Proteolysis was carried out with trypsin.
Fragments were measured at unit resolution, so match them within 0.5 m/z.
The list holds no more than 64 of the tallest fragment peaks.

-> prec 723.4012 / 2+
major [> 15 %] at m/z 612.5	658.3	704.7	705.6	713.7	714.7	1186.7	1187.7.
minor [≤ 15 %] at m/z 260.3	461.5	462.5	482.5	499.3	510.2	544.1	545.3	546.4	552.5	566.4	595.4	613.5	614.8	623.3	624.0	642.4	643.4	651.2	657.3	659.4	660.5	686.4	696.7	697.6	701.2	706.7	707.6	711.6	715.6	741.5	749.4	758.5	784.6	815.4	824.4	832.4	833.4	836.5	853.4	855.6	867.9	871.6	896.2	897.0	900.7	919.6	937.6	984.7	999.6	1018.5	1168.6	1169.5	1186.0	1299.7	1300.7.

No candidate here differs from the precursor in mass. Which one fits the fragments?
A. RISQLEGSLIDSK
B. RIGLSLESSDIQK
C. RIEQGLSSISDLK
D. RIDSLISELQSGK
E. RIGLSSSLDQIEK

Option: C; peptide: RIEQGLSSISDLK.

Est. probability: 99%
Marked peaks: 260.3 -> y2, 499.3 -> a4, 566.4 -> b5-H2O, 697.6 -> b6, 749.4 -> y7, 784.6 -> b7, 871.6 -> b8, 919.6 -> y9, 984.7 -> b9, 1168.6 -> b11-H2O, 1169.5 -> b11-H2O iso1, 1186.7 -> b11, 1187.7 -> b11 iso1, 1299.7 -> b12, 1300.7 -> b12 iso1